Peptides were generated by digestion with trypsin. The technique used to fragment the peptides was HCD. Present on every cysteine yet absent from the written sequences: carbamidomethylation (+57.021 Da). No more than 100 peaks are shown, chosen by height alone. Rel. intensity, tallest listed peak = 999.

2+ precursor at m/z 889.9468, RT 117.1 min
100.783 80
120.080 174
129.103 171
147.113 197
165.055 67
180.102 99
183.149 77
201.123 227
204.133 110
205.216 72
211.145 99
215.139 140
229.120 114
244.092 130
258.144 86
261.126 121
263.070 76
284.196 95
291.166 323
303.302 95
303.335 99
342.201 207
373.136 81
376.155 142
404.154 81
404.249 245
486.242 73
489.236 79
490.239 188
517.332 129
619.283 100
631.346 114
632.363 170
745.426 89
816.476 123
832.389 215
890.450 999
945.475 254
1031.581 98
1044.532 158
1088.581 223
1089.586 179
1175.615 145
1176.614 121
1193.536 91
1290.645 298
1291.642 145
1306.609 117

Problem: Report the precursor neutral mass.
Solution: Mass (neutral) 1777.879 Da, computed as (m/z − 1.00728) × 2.

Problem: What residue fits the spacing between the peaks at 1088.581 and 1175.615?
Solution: gap=87.034; residue=serine (S); residue mass=87.032

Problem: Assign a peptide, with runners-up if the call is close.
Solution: LDLM[+15.9949]DSGTNALDILSGK (very high)

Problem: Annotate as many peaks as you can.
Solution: 129.103 y1-H2O, 147.113 y1, 201.123 a2, 204.133 y2, 229.120 b2, 258.144 int(LSG), 261.126 int(LM[+15.9949]), 263.070 int(M[+15.9949]D), 291.166 y3, 342.201 b3, 376.155 int(DLM[+15.9949]), 404.249 y4, 489.236 b4, 517.332 y5, 632.363 y6, 816.476 y8, 1031.581 y10, 1088.581 y11, 1089.586 y11 isotope, 1175.615 y12, 1176.614 y12 isotope, 1290.645 y13, 1291.642 y13 isotope

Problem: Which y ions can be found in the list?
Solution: y1, y2, y3, y4, y5, y6, y8, y10, y11, y12 and y13.

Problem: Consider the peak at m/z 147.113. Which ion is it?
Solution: The identity of the m/z 147.113 peak is y1: the last residue (K), charge 1+.